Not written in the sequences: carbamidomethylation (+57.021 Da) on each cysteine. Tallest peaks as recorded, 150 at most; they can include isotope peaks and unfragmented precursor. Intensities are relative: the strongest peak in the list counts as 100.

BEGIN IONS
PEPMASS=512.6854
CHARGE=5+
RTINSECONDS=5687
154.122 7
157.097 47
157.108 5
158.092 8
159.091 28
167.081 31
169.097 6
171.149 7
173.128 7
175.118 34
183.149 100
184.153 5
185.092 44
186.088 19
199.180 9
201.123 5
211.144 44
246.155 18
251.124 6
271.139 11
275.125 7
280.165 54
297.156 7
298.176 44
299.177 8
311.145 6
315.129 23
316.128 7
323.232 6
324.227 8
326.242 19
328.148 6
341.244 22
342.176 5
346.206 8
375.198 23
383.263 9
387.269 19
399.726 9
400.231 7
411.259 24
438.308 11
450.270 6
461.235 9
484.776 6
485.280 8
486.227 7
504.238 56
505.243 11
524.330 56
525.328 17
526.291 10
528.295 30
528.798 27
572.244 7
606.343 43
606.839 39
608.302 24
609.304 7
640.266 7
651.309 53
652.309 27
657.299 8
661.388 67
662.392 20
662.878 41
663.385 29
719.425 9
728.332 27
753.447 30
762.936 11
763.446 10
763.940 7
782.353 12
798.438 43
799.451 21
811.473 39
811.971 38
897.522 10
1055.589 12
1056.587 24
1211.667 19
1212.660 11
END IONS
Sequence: none found

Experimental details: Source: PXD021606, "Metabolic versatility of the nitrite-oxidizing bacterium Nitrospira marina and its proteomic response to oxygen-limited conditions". The material is from Nitrospira marina Nb-295. Experimental condition: strain: Nb-295; material: cells. The proteins were cleaved with trypsin. MS/MS acquired on Q Exactive.